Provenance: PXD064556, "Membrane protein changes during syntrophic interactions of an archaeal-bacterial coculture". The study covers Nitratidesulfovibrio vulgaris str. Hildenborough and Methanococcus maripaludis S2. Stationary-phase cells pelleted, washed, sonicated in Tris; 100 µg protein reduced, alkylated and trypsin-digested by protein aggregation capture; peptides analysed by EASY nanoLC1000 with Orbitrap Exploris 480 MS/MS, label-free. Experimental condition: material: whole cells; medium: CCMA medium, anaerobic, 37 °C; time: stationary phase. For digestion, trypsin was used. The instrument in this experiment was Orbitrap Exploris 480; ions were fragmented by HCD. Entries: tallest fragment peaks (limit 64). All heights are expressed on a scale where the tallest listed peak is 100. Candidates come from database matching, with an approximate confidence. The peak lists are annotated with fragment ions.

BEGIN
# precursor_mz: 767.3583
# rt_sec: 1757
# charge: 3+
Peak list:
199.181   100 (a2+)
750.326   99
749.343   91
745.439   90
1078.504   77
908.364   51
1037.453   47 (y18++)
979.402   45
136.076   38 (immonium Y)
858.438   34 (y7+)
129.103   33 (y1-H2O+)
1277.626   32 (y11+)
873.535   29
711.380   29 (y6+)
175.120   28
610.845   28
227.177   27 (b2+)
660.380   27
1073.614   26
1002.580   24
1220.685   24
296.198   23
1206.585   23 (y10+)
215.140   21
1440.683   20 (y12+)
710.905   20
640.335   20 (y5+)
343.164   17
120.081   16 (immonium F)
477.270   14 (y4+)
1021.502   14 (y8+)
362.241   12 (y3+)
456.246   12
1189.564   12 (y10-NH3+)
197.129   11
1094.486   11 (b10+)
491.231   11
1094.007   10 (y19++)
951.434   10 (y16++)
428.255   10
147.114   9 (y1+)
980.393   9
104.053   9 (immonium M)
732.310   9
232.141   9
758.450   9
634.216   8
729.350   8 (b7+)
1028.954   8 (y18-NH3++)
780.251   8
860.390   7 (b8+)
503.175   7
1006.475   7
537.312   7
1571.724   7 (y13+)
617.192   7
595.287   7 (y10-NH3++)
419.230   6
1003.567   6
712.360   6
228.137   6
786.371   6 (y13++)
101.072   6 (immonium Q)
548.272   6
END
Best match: IIGDNTDMYAQGYFAYDSKK (prob. 0.99)
Calculated mass: 2299.0467 Da
Precursor mass error: +2.8 ppm
Share of listed intensity explained: 40%
Bonds covered: 14 of 19
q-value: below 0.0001
Observed mass: 2299.053 Da
Probably co-isolated: ITVFAEKPGFVIGR, charge 2, m/z 767.45; its peaks: 175.12 is y1+, 215.14 is b2+, 232.14 is y2+, 745.44 is y7+, 873.54 is y8+, 1002.58 is y9+, 1073.61 is y10+, 1220.69 is y11+